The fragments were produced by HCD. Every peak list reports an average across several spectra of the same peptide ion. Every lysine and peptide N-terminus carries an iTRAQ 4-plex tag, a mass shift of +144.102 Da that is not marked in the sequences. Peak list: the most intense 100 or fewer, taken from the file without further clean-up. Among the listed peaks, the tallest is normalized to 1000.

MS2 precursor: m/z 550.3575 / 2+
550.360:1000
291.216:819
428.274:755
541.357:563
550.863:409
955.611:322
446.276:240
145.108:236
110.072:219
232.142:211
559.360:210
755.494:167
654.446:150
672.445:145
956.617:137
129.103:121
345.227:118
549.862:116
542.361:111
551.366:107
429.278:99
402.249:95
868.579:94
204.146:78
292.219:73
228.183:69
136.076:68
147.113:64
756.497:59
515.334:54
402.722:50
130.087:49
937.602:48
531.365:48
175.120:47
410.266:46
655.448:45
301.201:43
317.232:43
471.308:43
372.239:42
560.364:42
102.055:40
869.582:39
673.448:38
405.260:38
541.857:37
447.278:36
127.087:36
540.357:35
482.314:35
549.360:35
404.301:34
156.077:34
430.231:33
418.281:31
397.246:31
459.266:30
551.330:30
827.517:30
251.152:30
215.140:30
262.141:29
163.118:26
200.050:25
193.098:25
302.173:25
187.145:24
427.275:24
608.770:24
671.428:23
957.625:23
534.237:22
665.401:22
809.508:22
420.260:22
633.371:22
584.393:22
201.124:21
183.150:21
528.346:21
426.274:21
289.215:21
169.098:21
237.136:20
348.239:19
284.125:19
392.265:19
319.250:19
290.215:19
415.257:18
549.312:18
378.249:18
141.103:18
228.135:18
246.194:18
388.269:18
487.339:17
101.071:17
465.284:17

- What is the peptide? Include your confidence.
  SLTILHK (99%)

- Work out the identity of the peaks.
  110.072 = imm. H, 145.108 = tag ion, 187.145 = internal LT-CO, 204.146 = a1, 215.140 = internal LT, 232.142 = b1, 251.152 = internal LH, 291.216 = y1, 292.219 = y1 iso1, 317.232 = a2, 345.227 = b2, 378.249 = y5 2+, 405.260 = b6 2+, 410.266 = y2-H2O, 418.281 = a3, 428.274 = y2, 429.278 = y2 iso1, 446.276 = b3, 447.278 = b3 iso1, 465.284 = internal TILH, 531.365 = a4, 541.357 = y3, 542.361 = y3 iso1, 550.360 = precursor 2+, 550.863 = precursor 2+ iso1, 551.366 = precursor 2+ iso2, 559.360 = b4, 560.364 = b4 iso1, 654.446 = y4, 655.448 = y4 iso1, 672.445 = b5, 673.448 = b5 iso1, 755.494 = y5, 756.497 = y5 iso1, 809.508 = b6, 868.579 = y6, 869.582 = y6 iso1